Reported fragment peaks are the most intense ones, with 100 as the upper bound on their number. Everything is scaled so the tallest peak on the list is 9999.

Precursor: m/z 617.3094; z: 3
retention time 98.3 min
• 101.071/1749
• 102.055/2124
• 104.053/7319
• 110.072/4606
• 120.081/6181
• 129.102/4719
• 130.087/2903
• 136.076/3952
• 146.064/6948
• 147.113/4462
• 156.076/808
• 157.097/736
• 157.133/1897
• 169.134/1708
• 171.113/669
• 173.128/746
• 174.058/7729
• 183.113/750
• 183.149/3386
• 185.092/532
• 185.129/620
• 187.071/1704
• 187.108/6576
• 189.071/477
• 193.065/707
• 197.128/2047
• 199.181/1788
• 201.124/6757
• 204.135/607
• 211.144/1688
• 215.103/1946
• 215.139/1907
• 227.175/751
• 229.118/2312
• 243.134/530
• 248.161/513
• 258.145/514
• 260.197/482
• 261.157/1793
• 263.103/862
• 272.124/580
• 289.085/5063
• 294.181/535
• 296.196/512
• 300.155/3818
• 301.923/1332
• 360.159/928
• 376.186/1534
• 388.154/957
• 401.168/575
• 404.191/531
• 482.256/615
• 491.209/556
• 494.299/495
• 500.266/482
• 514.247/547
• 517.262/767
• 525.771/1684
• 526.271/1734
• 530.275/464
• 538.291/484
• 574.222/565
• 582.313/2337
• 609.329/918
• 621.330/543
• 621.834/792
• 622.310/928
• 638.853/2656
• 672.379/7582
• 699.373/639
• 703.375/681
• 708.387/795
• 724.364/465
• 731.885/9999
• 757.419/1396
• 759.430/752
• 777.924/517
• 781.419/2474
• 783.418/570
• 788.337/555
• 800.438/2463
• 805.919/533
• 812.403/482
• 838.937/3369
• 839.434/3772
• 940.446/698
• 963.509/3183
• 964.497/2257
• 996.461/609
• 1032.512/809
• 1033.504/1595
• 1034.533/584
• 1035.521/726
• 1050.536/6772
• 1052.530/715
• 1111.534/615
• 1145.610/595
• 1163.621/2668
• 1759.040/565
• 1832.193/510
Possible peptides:
1. (ac)-MDVGELLSYQPNRGTK (high, 99%)
Calculated monoisotopic mass: 1848.9040 Da; Mass error: +1.3 ppm; Cleavages seen: 12 of 15; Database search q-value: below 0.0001; From protein: Beta-catenin-like protein 1 (Ctnnbl1, Q9CWL8); Residues: 1-16; Observed mass: 1848.906 Da; Order not fixed by the main ion series: P11-G14
Marked peaks: Imm-Q 101.07, Imm-E 102.06, Imm-M 104.05, y1-H2O 129.10, y1-NH3 130.09, Imm-Y 136.08, a1 146.06, y1 147.11, VG internal 157.10, LS-CO internal 173.13, b1 174.06, LS-H2O internal 183.11, GE internal 187.07, DV-CO internal 187.11, LL-CO internal 199.18, LS internal 201.12, DV internal 215.10, EL-CO internal 215.14, LL internal 227.18, EL internal 243.13, y2 248.16, DVG internal 272.12, b2 289.09, GEL internal 300.16, a3 360.16, b3 388.15, DVGE internal 401.17, y8^2 482.26, y9-NH3^2 517.26, y9^2 525.77, PNRGT internal 526.27, b5 574.22, y10^2 582.31, y11^2 638.85, y6 672.38, y12^2 703.38, y13^2 731.89, y14^2 781.42, y7-NH3 783.42, y7 800.44, y15^2 838.94, y15^2 iso1 839.43, y8 963.51, y9-H2O 1032.51, y9-NH3 1033.50, y9 1050.54, y10-H2O 1145.61, y10 1163.62

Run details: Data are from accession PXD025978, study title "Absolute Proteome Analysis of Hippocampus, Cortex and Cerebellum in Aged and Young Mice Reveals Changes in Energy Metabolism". Organism(s): Mus musculus. Sample conditions: strain: C57BL/10J; extract: SDS lysate, MED FASP LysC and trypsin digest. Proteins were cut into peptides with trypsin. Acquired on Q Exactive HF with HCD.